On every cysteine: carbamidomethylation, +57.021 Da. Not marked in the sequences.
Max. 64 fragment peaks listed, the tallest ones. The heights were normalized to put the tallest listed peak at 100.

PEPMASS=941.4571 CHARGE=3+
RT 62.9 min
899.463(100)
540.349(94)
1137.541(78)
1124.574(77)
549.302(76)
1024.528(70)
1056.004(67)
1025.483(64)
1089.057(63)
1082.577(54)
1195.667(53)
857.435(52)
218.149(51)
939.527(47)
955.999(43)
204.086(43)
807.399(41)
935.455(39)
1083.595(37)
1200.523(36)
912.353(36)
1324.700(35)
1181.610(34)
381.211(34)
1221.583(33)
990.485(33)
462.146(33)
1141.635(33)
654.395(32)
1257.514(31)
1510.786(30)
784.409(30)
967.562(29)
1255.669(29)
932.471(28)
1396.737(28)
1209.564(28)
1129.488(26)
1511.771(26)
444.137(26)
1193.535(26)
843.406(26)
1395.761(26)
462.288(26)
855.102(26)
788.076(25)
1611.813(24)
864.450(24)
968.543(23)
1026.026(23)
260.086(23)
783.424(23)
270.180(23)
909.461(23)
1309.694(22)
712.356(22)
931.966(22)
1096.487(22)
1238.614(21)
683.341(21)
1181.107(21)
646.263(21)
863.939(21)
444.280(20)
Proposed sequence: SGDSDLAEHIAIRPTSETVMYPAYAK
Est. probability: 0.99
Precursor mass error: -3.5 ppm | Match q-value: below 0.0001 | Protein's organism: Nasonia vitripennis | Measured neutral mass: 2821.349 Da
Fragment annotation: y16++ at 899.463, b21++ at 1137.541, y20++ at 1124.574, y5 at 549.302, y18++ at 1024.528, b20++ at 1056.004, y19++ at 1089.057, y2 at 218.149, y17++ at 955.999, y14++ at 807.399, p-H2O+++ at 935.455, b9 at 912.353, y21++ isotope at 1181.610, y3 at 381.211, b23++ at 1221.583, b19++ at 990.485, b5 at 462.146, b12 at 1209.564, b5-H2O at 444.137, y7 at 843.406, y23+++ at 855.102, b3 at 260.086, y6 at 712.356, b11 at 1096.487, y22++ at 1238.614, b13++ at 683.341, y21++ at 1181.107, b7 at 646.263, y15++ at 863.939
Probable second peptide in the scan: GVLTDAELDALENPPKAK [z=2] - b3 at 270.180, y5 at 540.349, y6 at 654.395, y10 at 1082.577, y11 at 1195.667, y12 at 1324.700, y15 at 1611.813

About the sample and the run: Material from Nasonia vitripennis was analysed. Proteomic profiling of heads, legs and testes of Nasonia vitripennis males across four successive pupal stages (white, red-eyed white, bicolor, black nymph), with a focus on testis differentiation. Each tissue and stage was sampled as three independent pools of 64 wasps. Enzyme: trypsin. Measurements were performed with Q Exactive HF as the instrument.